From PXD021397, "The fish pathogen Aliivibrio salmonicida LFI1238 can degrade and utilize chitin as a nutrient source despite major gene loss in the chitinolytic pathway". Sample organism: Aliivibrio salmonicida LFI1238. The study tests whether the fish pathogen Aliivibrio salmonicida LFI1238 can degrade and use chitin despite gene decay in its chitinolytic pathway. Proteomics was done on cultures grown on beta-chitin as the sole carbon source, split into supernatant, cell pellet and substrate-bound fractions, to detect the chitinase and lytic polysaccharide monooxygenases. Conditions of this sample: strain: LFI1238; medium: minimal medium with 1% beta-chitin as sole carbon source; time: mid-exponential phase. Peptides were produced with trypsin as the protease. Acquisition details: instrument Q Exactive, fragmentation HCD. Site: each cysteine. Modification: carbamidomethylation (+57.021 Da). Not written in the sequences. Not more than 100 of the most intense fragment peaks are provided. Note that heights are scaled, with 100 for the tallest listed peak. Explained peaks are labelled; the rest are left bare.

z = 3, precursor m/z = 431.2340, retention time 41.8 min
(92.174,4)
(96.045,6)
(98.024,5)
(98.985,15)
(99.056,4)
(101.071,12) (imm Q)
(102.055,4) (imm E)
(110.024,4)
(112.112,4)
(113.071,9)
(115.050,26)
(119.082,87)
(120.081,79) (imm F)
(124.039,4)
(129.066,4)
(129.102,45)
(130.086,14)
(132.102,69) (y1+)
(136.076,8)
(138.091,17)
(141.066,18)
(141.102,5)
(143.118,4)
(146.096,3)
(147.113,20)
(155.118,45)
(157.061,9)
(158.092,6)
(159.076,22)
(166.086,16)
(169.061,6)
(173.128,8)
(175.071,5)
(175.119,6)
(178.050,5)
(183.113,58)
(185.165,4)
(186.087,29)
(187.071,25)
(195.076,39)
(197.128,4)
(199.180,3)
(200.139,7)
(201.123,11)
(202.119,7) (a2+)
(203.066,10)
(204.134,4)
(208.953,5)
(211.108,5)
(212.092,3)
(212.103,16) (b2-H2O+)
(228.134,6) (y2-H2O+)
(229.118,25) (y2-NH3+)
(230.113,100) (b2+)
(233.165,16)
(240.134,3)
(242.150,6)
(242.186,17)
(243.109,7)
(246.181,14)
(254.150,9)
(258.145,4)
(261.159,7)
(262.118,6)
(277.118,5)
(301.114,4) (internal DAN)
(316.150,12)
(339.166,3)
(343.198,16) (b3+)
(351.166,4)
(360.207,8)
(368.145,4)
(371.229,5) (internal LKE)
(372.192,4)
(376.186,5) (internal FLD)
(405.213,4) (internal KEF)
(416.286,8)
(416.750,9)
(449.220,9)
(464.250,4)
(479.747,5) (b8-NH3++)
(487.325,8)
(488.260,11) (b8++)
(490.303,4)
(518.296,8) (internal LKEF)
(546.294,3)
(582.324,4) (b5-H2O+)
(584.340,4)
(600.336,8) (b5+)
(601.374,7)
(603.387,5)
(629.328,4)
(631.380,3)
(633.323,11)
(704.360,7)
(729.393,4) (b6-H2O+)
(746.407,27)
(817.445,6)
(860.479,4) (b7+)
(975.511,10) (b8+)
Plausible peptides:
* TQLKEFLDANL	99%
Bonds covered: 6 of 10
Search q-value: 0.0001
Taxon: Aliivibrio salmonicida
Neutral mass: 1290.680 Da
Order not shown by the fragments: T1-Q2, K4-E5, F6-L7, A9-N10